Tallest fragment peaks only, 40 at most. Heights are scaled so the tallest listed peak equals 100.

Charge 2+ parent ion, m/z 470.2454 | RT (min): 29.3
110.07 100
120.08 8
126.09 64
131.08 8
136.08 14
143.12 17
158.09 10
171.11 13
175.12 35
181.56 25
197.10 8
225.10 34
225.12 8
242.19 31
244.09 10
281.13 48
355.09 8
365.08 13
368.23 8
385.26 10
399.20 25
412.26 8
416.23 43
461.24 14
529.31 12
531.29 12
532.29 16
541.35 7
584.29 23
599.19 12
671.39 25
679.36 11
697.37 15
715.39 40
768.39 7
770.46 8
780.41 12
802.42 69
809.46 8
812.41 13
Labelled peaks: y1 at 175.12; y4 at 416.23; y5 at 529.31; y6 at 715.39; y7 at 802.42; b2 at 225.10; y1-NH3 at 158.09; y4-NH3 at 399.20; y6-H2O at 697.37; a2 at 197.10; parent-H2O^2 at 461.24; Imm-H at 110.07
Candidate: HSWIPGSR (0.99)
PTMs: none
Monoisotopic mass: 938.4722 Da
Precursor mass error: +4.3 ppm
Cleavages seen: 5 of 7
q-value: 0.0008
Protein match: Zinc-regulated transporter 2 (ZRT2, Q12436)
Residues: 349-356
Neutral mass: 938.476 Da

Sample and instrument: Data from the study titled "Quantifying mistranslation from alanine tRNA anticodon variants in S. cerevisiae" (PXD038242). The sample material stems from Saccharomyces cerevisiae. Bead-beating lysis, reduction/alkylation, LysC digestion (or Sulfo-NHS acetylation plus trypsin for Lys variants), C18 stage-tip desalting; C18 nanoLC 95-min gradient, Orbitrap Eclipse data-dependent HCD MS/MS. Sample conditions: material: cells; medium: medium lacking leucine and uracil. Proteolysis was carried out with trypsin. Instrument: Orbitrap Eclipse (fragmentation by HCD).